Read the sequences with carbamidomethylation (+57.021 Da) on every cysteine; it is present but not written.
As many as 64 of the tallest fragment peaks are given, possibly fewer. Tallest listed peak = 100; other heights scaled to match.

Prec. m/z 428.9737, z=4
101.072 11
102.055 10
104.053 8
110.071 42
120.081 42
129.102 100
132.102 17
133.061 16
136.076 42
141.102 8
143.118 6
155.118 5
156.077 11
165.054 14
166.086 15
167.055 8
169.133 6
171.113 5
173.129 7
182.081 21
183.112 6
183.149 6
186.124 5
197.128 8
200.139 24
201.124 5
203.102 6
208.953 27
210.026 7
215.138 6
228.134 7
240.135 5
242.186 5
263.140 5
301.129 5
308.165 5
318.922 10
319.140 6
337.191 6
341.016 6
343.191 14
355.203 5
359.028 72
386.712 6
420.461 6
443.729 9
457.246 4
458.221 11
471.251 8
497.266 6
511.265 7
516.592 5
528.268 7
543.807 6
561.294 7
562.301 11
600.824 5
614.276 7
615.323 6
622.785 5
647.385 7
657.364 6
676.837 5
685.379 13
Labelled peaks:
imm(H) 110.071
imm(Y) 136.076
a_2 200.139
y_1 182.081
y_5(2+) 343.191
y_5 685.379
y_12(3+) 458.221
imm(Q) 101.072
y_8(2+) 443.729
b_14(3+) 511.265
y_11-NH3(2+) 614.276
b_2 228.134
y_6(2+) 386.712
y_2 319.140
y_2-H2O 301.129
y_11(2+) 622.785
Top candidate: NLIKQDDGGSPIRHY
Probability: 99%
Also possible: none
Monoisotopic mass: 1711.8642 Da; Precursor error: +0.9 ppm; Intensity explained: 29%; Cleavages seen: 8 of 14; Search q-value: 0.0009; Protein match: Neural cell adhesion molecule 1 (NCAM1, P13591); Species: Homo sapiens; Specificity: one end was not made by the enzyme; Order taken from the database: N1-L2, Q5-D7, P11-R13

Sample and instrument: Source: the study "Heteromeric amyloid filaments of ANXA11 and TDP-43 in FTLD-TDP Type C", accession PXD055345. organism=Homo sapiens. Conditions of this sample: material: prefrontal cortex, sarkosyl-insoluble filament extract; clinical group: FTLD-TDP type C; extract: sarkosyl-insoluble, chymotrypsin digest; fraction: 3. The protein sample was treated with chymotrypsin for digestion. Fragmentation: HCD; instrument: Q Exactive Plus.